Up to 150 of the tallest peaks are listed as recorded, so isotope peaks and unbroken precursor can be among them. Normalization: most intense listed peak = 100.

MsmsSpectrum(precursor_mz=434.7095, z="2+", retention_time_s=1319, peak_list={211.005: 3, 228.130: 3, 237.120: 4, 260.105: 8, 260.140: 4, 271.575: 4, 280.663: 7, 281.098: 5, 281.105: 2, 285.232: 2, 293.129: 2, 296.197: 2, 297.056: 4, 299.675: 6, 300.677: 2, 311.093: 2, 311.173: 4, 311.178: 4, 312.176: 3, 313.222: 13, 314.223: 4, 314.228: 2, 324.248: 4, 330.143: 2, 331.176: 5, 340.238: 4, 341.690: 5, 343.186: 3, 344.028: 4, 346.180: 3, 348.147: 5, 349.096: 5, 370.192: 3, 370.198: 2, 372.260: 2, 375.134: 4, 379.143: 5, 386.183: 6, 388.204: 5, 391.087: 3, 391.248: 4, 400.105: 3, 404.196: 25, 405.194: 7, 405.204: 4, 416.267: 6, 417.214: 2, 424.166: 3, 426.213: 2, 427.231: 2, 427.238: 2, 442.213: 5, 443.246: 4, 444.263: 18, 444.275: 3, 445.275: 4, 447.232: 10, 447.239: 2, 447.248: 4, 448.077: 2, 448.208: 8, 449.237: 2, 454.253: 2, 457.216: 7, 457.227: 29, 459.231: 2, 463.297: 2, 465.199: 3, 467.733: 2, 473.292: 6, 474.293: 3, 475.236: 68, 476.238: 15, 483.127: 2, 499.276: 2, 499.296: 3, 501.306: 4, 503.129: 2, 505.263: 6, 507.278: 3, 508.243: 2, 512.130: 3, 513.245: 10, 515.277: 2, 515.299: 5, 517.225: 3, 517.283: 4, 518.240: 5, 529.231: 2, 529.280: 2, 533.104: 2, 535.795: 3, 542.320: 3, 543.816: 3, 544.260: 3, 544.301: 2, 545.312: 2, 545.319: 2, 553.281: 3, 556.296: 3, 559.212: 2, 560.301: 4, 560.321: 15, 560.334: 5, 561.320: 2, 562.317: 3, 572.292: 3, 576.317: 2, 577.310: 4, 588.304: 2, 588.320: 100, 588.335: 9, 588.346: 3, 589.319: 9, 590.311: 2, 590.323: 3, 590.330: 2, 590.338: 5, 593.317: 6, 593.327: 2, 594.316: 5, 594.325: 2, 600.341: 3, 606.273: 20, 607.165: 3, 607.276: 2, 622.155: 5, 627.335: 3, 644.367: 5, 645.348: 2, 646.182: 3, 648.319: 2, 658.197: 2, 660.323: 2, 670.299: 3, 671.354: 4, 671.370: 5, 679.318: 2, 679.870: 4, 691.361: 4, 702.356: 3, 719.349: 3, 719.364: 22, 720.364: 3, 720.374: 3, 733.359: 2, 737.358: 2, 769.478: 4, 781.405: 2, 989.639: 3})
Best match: SGMKAIMM - confident, 98%
Precursor error: +3.2 ppm
Matched intensity: 44%
Bond coverage: 5 of 7
Stretches of unproven order: S1-M3
Labelled peaks: 281.098 y_2, 313.222 KAI internal, 314.223 KAI internal iso1, 314.228 KAI internal iso1, 386.183 b_4-H2O, 388.204 GMKA internal, 404.196 b_4, 444.263 MKAI internal, 447.239 a_5, 457.227 b_5-H2O, 475.236 b_5, 476.238 b_5 iso1, 560.321 a_6, 561.320 a_6 iso1, 588.320 b_6, 589.319 b_6 iso1, 590.323 b_6 iso2, 593.317 y_5, 594.325 y_5 iso1, 691.361 a_7, 719.364 b_7, 720.364 b_7 iso1

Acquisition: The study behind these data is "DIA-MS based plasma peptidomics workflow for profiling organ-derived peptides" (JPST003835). Material from Mus musculus was analysed. The peptides went into the measurement without being digested by a protease. The spectra were recorded on timsTOF HT.